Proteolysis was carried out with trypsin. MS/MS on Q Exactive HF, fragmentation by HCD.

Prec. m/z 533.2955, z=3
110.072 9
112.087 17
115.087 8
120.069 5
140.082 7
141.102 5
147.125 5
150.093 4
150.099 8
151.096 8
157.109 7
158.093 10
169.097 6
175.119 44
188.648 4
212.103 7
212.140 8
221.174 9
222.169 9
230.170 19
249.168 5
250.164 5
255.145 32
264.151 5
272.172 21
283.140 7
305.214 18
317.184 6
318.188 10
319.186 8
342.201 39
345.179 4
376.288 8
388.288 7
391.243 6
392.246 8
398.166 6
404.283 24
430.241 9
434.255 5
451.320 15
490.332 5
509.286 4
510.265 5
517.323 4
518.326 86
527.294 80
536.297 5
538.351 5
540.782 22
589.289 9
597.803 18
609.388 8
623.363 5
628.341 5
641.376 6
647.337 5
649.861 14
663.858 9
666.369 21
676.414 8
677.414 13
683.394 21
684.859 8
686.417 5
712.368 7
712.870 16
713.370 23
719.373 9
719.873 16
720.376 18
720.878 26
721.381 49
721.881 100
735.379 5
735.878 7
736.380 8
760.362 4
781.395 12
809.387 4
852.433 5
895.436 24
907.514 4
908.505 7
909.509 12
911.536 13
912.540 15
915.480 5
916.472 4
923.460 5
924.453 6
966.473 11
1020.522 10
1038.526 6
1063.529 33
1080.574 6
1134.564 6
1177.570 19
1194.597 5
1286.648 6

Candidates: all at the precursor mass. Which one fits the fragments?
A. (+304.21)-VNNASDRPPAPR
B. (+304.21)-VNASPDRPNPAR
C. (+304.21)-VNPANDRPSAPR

It's C: (+304.21)-VNPANDRPSAPR.

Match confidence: 0.99
Peak annotations:
112.087	Imm-R-NH3
141.102	internal PA-CO
157.109	y(1)-H2O
158.093	y(1)-NH3
169.097	internal PA
175.119	y(1)
212.103	internal NP
255.145	y(2)-NH3
264.151	y(5)^2
272.172	y(2)
283.140	internal NPA
305.214	whole tag
342.201	y(6)^2
376.288	a(1)
398.166	internal PAND
404.283	b(1)
430.241	y(4)
490.332	a(2)
509.286	y(5)-H2O
510.265	y(5)-NH3
518.326	b(2)
527.294	y(5)
536.297	b(7)^2
540.782	y(10)^2
589.289	y(11)-NH3^2
597.803	y(11)^2
628.341	b(9)^2
663.858	b(10)^2
666.369	y(6)-NH3
683.394	y(6)
686.417	b(4)
781.395	y(7)-NH3
895.436	y(8)-NH3
915.480	b(6)
966.473	y(9)-NH3
1063.529	y(10)-NH3
1177.570	y(11)-NH3
1194.597	y(11)